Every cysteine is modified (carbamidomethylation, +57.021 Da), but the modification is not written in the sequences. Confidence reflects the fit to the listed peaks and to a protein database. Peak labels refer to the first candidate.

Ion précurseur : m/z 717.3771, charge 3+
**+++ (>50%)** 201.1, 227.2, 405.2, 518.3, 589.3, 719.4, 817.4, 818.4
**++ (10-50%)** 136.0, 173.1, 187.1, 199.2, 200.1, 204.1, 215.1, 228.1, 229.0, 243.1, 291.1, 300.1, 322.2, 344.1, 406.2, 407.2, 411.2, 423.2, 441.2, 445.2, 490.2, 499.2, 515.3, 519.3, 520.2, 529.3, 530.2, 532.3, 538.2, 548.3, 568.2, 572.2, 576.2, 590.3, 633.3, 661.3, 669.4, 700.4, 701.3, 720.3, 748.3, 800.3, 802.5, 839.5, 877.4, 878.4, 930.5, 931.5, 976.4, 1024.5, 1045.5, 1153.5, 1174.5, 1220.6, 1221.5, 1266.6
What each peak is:
ion	m/z
y2	204.1
y3	291.1
y4	405.2
y5	518.3
y6	589.3
y8	817.4
y9	930.5
y10	1045.5
y11	1174.5
b2	227.2
b4	441.2
b6	661.3
b8	877.4
b9	976.4
b11	1220.6
y6-NH3	572.2
y8-NH3	800.3
b3-H2O	322.2
b4-H2O	423.2
a2	199.2
a6	633.3
Imm-Y	136.0
y4 isotope	406.2
y5 isotope	519.3
y6 isotope	590.3
b8 isotope	878.4
b11 isotope	1221.5
Possible identities:
1) ILLTGYTDVEDLVEAINSGK	uncertain
2) IILTGYTDVEDLVEAINSGK	uncertain
I/L variants: identical fragment masses.

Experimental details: The specimen is from Trichodesmium erythraeum IMS101. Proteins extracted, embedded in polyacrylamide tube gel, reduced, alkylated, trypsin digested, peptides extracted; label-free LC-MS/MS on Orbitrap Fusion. Experimental condition: strain: IMS101. The digesting enzyme was trypsin. The instrument in this experiment was Orbitrap Fusion. Fragments were measured at unit resolution, so match them within 0.5 m/z.